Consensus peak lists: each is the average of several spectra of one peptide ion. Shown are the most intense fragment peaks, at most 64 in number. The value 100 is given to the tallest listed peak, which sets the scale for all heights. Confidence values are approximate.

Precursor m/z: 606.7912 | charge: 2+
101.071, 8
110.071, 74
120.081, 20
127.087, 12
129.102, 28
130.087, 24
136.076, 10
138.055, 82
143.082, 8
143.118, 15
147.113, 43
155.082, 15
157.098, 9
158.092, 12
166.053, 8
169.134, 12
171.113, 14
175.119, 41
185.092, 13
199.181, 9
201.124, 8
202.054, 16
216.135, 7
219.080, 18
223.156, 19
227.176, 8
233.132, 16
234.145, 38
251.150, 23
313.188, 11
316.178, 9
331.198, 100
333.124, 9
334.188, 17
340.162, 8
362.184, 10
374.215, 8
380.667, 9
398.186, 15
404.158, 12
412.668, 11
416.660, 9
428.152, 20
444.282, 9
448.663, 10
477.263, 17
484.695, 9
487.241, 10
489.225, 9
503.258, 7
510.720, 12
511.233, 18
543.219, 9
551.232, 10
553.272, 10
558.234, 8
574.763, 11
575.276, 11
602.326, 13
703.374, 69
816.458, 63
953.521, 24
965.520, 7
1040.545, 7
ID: AM(ox)GGM(ox)AAFIPSK
Probability correct: 99%
Close rivals: none found
PTMs: oxidation on M2 and oxidation on M5; Molecular formula: C52H85N13O16S2; Intensity explained: 33%; Protein's organism: Escherichia coli
Peak annotations:
- y3, 331.198
- y8-64, 816.458
- y1, 147.113
- y2, 234.145
- y1-18, 129.102
- y1-17, 130.087
- imm. F, 120.081
- b2, 219.080
- b2-64, 155.082
- y3-18, 313.188
- y4, 444.282
- b4, 333.124
- b7-64, 558.234
- y2-18, 216.135

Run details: The sample comes from Escherichia coli. Fragmentation type: HCD.